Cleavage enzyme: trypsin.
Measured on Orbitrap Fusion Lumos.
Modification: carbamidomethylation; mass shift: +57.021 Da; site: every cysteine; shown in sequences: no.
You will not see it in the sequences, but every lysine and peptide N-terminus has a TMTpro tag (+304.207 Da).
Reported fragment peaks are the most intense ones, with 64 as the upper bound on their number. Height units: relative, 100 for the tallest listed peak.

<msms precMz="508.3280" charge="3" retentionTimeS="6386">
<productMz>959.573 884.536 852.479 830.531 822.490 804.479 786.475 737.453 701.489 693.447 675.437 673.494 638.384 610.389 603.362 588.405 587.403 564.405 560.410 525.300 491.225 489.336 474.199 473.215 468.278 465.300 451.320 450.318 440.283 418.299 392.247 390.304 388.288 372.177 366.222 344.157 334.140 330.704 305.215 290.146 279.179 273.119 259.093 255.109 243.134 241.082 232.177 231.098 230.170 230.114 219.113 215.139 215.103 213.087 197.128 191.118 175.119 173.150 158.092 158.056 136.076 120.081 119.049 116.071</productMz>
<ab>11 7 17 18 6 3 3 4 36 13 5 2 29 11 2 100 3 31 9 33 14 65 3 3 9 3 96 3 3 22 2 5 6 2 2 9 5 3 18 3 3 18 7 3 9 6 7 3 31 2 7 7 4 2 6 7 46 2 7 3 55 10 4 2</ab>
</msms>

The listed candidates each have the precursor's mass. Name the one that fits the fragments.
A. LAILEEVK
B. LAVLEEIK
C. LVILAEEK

Option B, LAVLEEIK.

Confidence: 99%
Assigned peaks:
  215.139 LE-28 internal
  231.098 EE-28 internal
  241.082 EE-18 internal
  243.134 LE internal
  259.093 EE internal
  305.215 cleaved tag
  372.177 LEE internal
  390.304 a1
  418.299 b1
  451.320 y1
  489.336 b2
  560.410 a3
  564.405 y2
  588.405 b3
  673.494 a4
  675.437 y3-18
  693.447 y3
  701.489 b4
  804.479 y4-18
  822.490 y4
  830.531 b5
  959.573 b6